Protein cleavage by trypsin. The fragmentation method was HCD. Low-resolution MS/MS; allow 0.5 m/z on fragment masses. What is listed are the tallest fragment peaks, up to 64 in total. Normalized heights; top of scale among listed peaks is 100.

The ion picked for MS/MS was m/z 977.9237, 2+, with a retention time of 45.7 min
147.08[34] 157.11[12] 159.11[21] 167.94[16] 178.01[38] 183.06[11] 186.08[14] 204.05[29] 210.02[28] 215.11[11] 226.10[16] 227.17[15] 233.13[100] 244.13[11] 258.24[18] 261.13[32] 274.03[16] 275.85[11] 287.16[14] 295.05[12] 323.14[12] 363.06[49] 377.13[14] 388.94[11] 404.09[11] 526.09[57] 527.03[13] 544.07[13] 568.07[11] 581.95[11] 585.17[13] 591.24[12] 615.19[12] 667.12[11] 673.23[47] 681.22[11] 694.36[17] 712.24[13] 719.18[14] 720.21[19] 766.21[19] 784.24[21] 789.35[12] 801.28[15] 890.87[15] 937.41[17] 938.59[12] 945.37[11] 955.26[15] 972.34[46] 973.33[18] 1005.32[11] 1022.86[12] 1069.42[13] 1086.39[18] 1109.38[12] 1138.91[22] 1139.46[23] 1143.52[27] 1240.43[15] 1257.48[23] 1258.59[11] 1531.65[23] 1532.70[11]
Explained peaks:
ion	m/z
y1 +K	147.08
y3 +SE	363.06
y4 +Y	526.09
y5 +F	673.23
y6 +Q	801.28
y8 +GN	972.34
y9 +N	1086.39
y10 +G	1143.52
y11 +N	1257.48
y14 +GGC(+57.02)	1531.65
y14 2+	766.21
b2 +FI	261.13
y9-NH3	1069.42
y11-NH3	1240.43
a2	233.13
a7 or y6-NH3	784.24
y4 isotope	527.03
y8 isotope	973.33
y11 isotope	1258.59
y14 isotope	1532.70
Candidates, best first:
- FIYGGC(+57.02)NGNGNQFYSEK (confidence 0.99)
Modified residues: carbamidomethylation on C6; Precursor mass error: +0.7 ppm; Cleavages seen: 11 of 16; Observed mass: 1953.833 Da